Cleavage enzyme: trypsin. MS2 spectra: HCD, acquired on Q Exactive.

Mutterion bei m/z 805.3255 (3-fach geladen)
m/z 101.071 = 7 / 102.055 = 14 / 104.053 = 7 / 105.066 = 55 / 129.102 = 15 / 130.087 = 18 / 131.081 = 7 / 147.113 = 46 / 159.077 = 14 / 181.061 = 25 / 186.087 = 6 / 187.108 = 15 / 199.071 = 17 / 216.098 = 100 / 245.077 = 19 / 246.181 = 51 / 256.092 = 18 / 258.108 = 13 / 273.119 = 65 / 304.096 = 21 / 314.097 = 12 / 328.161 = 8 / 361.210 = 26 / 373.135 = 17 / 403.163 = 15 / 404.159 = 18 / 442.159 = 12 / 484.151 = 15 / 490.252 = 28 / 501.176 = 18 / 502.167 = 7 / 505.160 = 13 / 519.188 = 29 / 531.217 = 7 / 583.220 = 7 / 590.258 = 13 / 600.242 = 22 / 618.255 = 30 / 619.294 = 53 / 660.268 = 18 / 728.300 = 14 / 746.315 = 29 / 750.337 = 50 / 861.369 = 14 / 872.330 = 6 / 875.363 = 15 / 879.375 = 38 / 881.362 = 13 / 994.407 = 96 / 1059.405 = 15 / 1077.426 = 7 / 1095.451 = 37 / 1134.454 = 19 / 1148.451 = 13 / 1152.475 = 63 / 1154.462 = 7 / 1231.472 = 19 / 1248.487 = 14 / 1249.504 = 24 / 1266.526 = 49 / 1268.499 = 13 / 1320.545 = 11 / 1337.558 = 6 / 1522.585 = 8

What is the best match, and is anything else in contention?
SQGMDVQEDSANGTDEMEEDVK (0.99)

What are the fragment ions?
147.113 is y1, 246.181 is y2, 361.210 is y3, 490.252 is y4, 619.294 is y5, 750.337 is y6, 879.375 is y7, 994.407 is y8, 1095.451 is y9, 1152.475 is y10, 1266.526 is y11, 1337.558 is y12, 216.098 is b2, 273.119 is b3, 404.159 is b4, 519.188 is b5, 618.255 is b6, 746.315 is b7, 875.363 is b8, 1077.426 is b10, 1148.451 is b11, 129.102 is y1-18, 130.087 is y1-17, 861.369 is y7-18, 1134.454 is y10-18, 1249.504 is y11-17, 1320.545 is y12-17, 660.268 is y12-18^2, 1522.585 is y14-17, 199.071 is b2-17, 256.092 is b3-17, 501.176 is b5-18, 502.167 is b5-17, 600.242 is b6-18, 728.300 is b7-18, 1059.405 is b10-18, 590.258 is a6, 131.081 is int. SA-28, 159.077 is int. SA, 186.087 is int. QG, 245.077 is int. ED, 258.108 is int. QE, 304.096 is int. GMD, 373.135 is int. QED, 403.163 is int. GMDV, 505.160 is int. DEME, 101.071 is imm(Q), 102.055 is imm(E), 104.053 is imm(M)

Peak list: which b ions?
b2, b3, b4, b5, b6, b7, b8, b10 and b11.

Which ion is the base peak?
The peak at m/z 216.098 comes from b2, that is, the first 2 residues (SQ), charge 1+.

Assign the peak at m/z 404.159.
Assignment for m/z 404.159: b4, i.e. the first 4 residues (SQGM), charge 1+.